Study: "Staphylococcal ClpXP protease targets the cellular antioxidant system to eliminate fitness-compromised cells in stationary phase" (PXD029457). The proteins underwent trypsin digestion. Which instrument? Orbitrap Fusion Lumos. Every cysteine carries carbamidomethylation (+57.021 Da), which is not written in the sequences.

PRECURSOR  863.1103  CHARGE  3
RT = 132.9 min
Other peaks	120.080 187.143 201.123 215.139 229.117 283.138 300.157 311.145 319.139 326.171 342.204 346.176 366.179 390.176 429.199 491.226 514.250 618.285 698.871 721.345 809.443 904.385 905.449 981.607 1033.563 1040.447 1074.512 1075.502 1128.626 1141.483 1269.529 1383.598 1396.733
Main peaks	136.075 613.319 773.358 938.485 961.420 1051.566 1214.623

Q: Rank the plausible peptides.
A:
1) VPTTDVPLDLYLSVLGMPGQTAYH | secure

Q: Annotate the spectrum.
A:
m/z 319.139: y2
m/z 390.176: y3
m/z 491.226: y4
m/z 773.358: y7
m/z 961.420: y9
m/z 1074.512: y10
m/z 514.250: b5
m/z 613.319: b6
m/z 938.485: b9
m/z 1051.566: b10
m/z 1214.623: b11
m/z 1033.563: b10-H2O
m/z 1396.733: b13-H2O
m/z 201.123: internal LS
m/z 229.117: internal LD
m/z 283.138: internal PGQ
m/z 300.157: internal PTT
m/z 326.171: internal PLD
m/z 342.204: internal LDL
m/z 618.285: internal PGQTAY
m/z 136.075: Y immonium

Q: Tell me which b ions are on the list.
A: b5, b6, b9, b10 and b11.

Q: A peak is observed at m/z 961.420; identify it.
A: m/z 961.420 corresponds to y9, i.e. the last 9 residues (GMPGQTAYH), charge 1+.